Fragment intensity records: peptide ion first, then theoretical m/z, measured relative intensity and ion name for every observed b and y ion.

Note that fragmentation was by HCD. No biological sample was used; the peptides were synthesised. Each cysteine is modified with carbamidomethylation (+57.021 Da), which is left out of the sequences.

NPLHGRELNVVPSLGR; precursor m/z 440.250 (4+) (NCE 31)
picco 175.12: 6 "y1"
picco 212.10: 4 "b2"
picco 232.14: 3 "y2"
picco 265.16: 13 "y5++"
picco 325.19: 7 "b3"
picco 345.22: 4 "y3"
picco 402.71: 3 "b7++"
picco 432.26: 13 "y4"
picco 459.25: 18 "b8++"
picco 462.25: 3 "b4"
picco 516.27: 83 "b9++"
picco 529.31: 100 "y5"
picco 565.81: 20 "b10++"
picco 917.50: 2 "b8"
picco 1031.54: 13 "b9"

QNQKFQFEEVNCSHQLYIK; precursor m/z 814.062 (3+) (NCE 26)
picco 147.11: 50 "y1"
picco 260.20: 75 "y2"
picco 423.26: 50 "y3"
picco 536.34: 25 "y4"
picco 581.79: 75 "y9++"
picco 631.32: 50 "y10++"
picco 664.40: 25 "y5"
picco 888.49: 25 "y7"
picco 897.93: 25 "y14++"
picco 971.46: 75 "y15++"
picco 1009.46: 25 "b16++"
picco 1035.51: 50 "y16++"
picco 1090.99: 50 "b17++"
picco 1162.57: 100 "y9"

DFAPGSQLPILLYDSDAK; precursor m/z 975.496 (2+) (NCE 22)
picco 263.10: 7 "b2"
picco 334.14: 5 "b3"
picco 420.21: 1 "y4"
picco 535.24: 2 "y5"
picco 575.25: 1 "b6"
picco 698.30: 5 "y6"
picco 703.30: 3 "b7"
picco 808.93: 100 "y15++"
picco 811.38: 3 "y7"
picco 816.39: 9 "b8"
picco 844.45: 14 "y16++"
picco 924.47: 2 "y8"
picco 1134.60: 14 "y10"
picco 1247.69: 4 "y11"
picco 1252.69: 1 "b12"
picco 1375.75: 1 "y12"
picco 1616.85: 4 "y15"

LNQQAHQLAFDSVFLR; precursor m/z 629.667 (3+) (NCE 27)
picco 175.12: 17 "y1"
picco 228.13: 73 "b2"
picco 267.67: 2 "y4++"
picco 288.20: 12 "y2"
picco 311.19: 2 "y5++"
picco 346.68: 4 "b6++"
picco 356.19: 20 "b3"
picco 368.70: 2 "y6++"
picco 410.71: 54 "b7++"
picco 435.27: 77 "y3"
picco 442.24: 15 "y7++"
picco 467.25: 37 "b8++"
picco 477.76: 2 "y8++"
picco 484.25: 7 "b4"
picco 502.77: 31 "b9++"
picco 534.34: 33 "y4"
picco 555.29: 5 "b5"
picco 576.30: 4 "b10++"
picco 598.33: 2 "y10++"
picco 621.37: 96 "y5"
picco 633.81: 11 "b11++"
picco 666.86: 27 "y11++"
picco 677.33: 5 "b12++"
picco 692.35: 10 "b6"
picco 702.38: 23 "y12++"
picco 736.40: 98 "y6"
picco 766.40: 22 "y13++"
picco 820.41: 15 "b7"
picco 830.43: 50 "y14++"
picco 883.47: 100 "y7"
picco 887.46: 74 "y15++"
picco 933.49: 9 "b8"
picco 954.50: 55 "y8"
picco 1004.53: 19 "b9"
picco 1067.59: 16 "y9"
picco 1151.60: 2 "b10"
picco 1195.65: 9 "y10"
picco 1332.71: 4 "y11"
picco 1403.74: 2 "y12"

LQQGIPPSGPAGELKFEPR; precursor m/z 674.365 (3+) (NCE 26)
picco 242.15: 8 "b2"
picco 272.17: 4 "y2"
picco 370.21: 2 "b3"
picco 427.23: 4 "b4"
picco 540.31: 6 "b5"
picco 692.86: 3 "y13++"
picco 741.39: 100 "y14++"
picco 797.93: 2 "y15++"
picco 826.44: 5 "y16++"
picco 890.47: 8 "y17++"

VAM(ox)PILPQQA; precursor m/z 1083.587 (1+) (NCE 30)
picco 171.11: 2 "b2"
picco 218.11: 14 "y2"
picco 318.15: 30 "b3"
picco 346.17: 3 "y3"
picco 415.20: 4 "b4"
picco 443.22: 100 "y4"
picco 528.29: 29 "b5"
picco 556.31: 24 "y5"
picco 641.37: 19 "b6"
picco 766.45: 10 "y7"

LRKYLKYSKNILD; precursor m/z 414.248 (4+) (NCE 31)
picco 134.04: 100 "y1"
picco 247.13: 9 "y2"
picco 270.19: 4 "b2"
picco 281.18: 3 "b4++"
picco 337.72: 4 "b5++"
picco 394.24: 6 "b9+++"
picco 398.29: 11 "b3"
picco 401.77: 45 "b6++"
picco 432.26: 49 "b10+++"
picco 469.95: 37 "b11+++"
picco 483.30: 27 "b7++"
picco 507.65: 3 "b12+++"
picco 514.30: 3 "y12+++"
picco 526.82: 20 "b8++"
picco 561.35: 6 "b4"
picco 590.86: 39 "b9++"
picco 647.89: 47 "b10++"
picco 674.43: 20 "b5"
picco 704.43: 22 "b11++"
picco 802.53: 6 "b6"
picco 965.59: 2 "b7"

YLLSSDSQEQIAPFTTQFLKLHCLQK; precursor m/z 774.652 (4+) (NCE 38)
picco 147.11: 21 "y1"
picco 229.12: 5 "y5+++"
picco 275.17: 20 "y2"
picco 277.15: 100 "b2"
picco 388.26: 16 "y3"
picco 390.24: 18 "b3"
picco 477.27: 10 "b4"
picco 548.29: 51 "y4"
picco 593.84: 4 "y9++"
picco 679.33: 14 "b6"
picco 685.35: 50 "y5"
picco 708.40: 9 "y11++"
picco 758.92: 21 "y12++"
picco 766.36: 7 "b7"
picco 798.43: 33 "y6"
picco 832.45: 10 "y13++"
picco 880.98: 28 "y14++"
picco 894.42: 13 "b8"
picco 916.50: 10 "y15++"
picco 926.52: 26 "y7"
picco 1023.46: 8 "b9"
picco 1039.61: 24 "y8"
picco 1151.52: 8 "b10"
picco 1186.68: 21 "y9"
picco 1314.74: 5 "y10"
picco 1415.78: 10 "y11"
picco 1516.83: 4 "y12"

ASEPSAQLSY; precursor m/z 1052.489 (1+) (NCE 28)
picco 159.08: 4 "b2"
picco 182.08: 3 "y1"
picco 269.11: 12 "y2"
picco 288.12: 5 "b3"
picco 382.20: 7 "y3"
picco 385.17: 5 "b4"
picco 472.20: 5 "b5"
picco 510.26: 18 "y4"
picco 543.24: 19 "b6"
picco 581.29: 5 "y5"
picco 671.30: 49 "b7"
picco 765.38: 100 "y7"
picco 784.38: 47 "b8"
picco 871.42: 19 "b9"
picco 894.42: 6 "y8"

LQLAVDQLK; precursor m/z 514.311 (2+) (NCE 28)
picco 147.11: 2 "y1"
picco 242.15: 55 "b2"
picco 260.20: 3 "y2"
picco 355.23: 7 "b3"
picco 388.26: 5 "y3"
picco 393.74: 2 "y7++"
picco 426.27: 2 "b4"
picco 503.28: 12 "y4"
picco 602.35: 15 "y5"
picco 673.39: 41 "y6"
picco 786.47: 100 "y7"
picco 914.53: 5 "y8"

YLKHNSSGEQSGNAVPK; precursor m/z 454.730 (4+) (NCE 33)
picco 147.11: 13 "y1"
picco 244.17: 100 "y2"
picco 277.15: 6 "b2"
picco 343.23: 8 "y3"
picco 372.20: 2 "b6++"
picco 414.27: 9 "y4"
picco 415.71: 2 "b7++"
picco 444.22: 11 "b8++"
picco 468.22: 3 "b13+++"
picco 508.74: 25 "b9++"
picco 528.31: 7 "y5"
picco 572.77: 7 "b10++"
picco 585.34: 12 "y6"
picco 656.35: 3 "b5"
picco 672.37: 6 "y7"
picco 701.82: 9 "b13++"
picco 737.34: 2 "b14++"
picco 743.38: 2 "b6"
picco 830.42: 2 "b7"
picco 887.44: 2 "b8"
picco 1016.48: 4 "b9"

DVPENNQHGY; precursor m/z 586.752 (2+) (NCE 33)
picco 182.08: 1 "y1"
picco 215.10: 6 "b2"
picco 239.10: 4 "y2"
picco 376.16: 10 "y3"
picco 479.70: 100 "y8++"
picco 504.22: 2 "y4"
picco 618.26: 3 "y5"
picco 732.31: 16 "y6"
picco 861.35: 13 "y7"
picco 958.40: 23 "y8"